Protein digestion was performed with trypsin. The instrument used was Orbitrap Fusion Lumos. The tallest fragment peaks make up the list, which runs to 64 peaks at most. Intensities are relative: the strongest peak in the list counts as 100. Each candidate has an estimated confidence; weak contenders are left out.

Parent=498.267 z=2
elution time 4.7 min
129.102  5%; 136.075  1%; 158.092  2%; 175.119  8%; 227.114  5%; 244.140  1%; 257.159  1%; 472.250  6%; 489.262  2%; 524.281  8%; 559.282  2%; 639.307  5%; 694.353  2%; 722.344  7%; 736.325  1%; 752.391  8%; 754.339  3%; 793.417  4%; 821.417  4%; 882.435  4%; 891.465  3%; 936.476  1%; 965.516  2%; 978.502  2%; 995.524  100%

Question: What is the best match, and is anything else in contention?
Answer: SRLDSYVR
Chance of being right: 0.99

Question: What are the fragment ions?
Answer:
ion	m/z
parent	995.524
y6	752.391
y4	524.281
y1	175.119
b6	722.344
b4	472.250
b2-17	227.114
y5	639.307
b7	821.417
a7	793.417
y7-17	891.465
parent-18^2+	489.262
y1-17	158.092
b5	559.282
a6	694.353
Imm-Y	136.075
b2	244.140
y2-17	257.159